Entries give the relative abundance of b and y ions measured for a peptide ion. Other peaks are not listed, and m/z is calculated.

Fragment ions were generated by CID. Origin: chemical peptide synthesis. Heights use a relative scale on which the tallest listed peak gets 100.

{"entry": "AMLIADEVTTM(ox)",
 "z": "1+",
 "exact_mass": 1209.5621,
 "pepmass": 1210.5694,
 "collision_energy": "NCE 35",
 "peaks": [[368.149,2,"y3"],[429.253,4,"b4"],[467.217,2,"y4"],[500.290,7,"b5"],[596.260,5,"y5"],[615.317,4,"b6"],[711.287,5,"y6"],[744.360,18,"b7"],[782.324,12,"y7"],[843.428,100,"b8"],[895.408,6,"y8"],[944.476,37,"b9"],[1008.492,7,"y9"],[1045.523,33,"b10"]]}

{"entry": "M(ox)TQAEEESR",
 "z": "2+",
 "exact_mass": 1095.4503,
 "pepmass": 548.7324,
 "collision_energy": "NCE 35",
 "peaks": [[175.119,3,"y1"],[249.090,38,"b2"],[262.151,23,"y2"],[325.143,6,"y5++"],[360.662,6,"y6++"],[377.149,20,"b3"],[391.194,22,"y3"],[424.691,8,"y7++"],[448.186,26,"b4"],[475.215,12,"y8++"],[520.236,43,"y4"],[577.229,9,"b5"],[649.279,58,"y5"],[706.271,6,"b6"],[720.316,100,"y6"],[835.314,9,"b7"],[848.374,85,"y7"],[922.346,6,"b8"],[949.422,9,"y8"]]}

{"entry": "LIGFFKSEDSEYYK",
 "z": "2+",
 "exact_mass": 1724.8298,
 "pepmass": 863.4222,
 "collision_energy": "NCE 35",
 "peaks": [[284.197,3,"b3"],[310.176,10,"y2"],[431.265,3,"b4"],[473.239,14,"y3"],[574.759,4,"y9++"],[578.334,6,"b5"],[602.282,3,"y4"],[627.306,1,"b11++"],[648.293,9,"y10++"],[689.314,56,"y5"],[706.429,8,"b6"],[708.838,2,"b12++"],[721.827,11,"y11++"],[750.338,100,"y12++"],[790.369,2,"b13++"],[793.461,5,"b7"],[804.341,13,"y6"],[806.880,20,"y13++"],[922.503,6,"b8"],[933.384,10,"y7"],[1020.416,72,"y8"],[1037.530,39,"b9"],[1124.562,2,"b10"],[1148.511,34,"y9"],[1253.605,13,"b11"],[1295.579,32,"y10"],[1416.668,16,"b12"],[1442.647,2,"y11"],[1499.669,15,"y12"],[1579.731,11,"b13"]]}

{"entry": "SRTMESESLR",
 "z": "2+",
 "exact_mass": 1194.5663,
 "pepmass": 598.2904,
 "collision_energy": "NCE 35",
 "peaks": [[175.119,13,"y1"],[244.140,15,"b2"],[288.203,7,"y2"],[345.188,7,"b3"],[375.235,80,"y3"],[411.177,3,"b7++"],[426.200,8,"y7++"],[454.693,22,"b8++"],[476.229,12,"b4"],[476.724,10,"y8++"],[504.278,17,"y4"],[511.235,7,"b9++"],[554.774,18,"y9++"],[591.310,63,"y5"],[605.271,33,"b5"],[692.303,13,"b6"],[720.352,47,"y6"],[821.346,98,"b7"],[851.393,50,"y7"],[908.378,52,"b8"],[952.440,100,"y8"],[1021.462,60,"b9"]]}

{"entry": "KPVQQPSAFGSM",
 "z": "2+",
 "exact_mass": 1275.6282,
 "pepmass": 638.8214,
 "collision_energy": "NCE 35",
 "peaks": [[226.155,5,"b2"],[237.090,12,"y2"],[294.112,16,"y3"],[325.223,10,"b3"],[383.216,4,"b7++"],[441.180,30,"y4"],[453.282,18,"b4"],[492.269,8,"b9++"],[512.217,12,"y5"],[520.780,10,"b10++"],[564.296,100,"b11++"],[581.341,70,"b5"],[599.249,5,"y6"],[678.393,10,"b6"],[696.302,65,"y7"],[765.425,17,"b7"],[824.361,16,"y8"],[836.462,79,"b8"],[952.419,12,"y9"],[983.531,78,"b9"],[1040.552,31,"b10"],[1051.488,5,"y10"],[1127.584,13,"b11"],[1148.541,29,"y11"]]}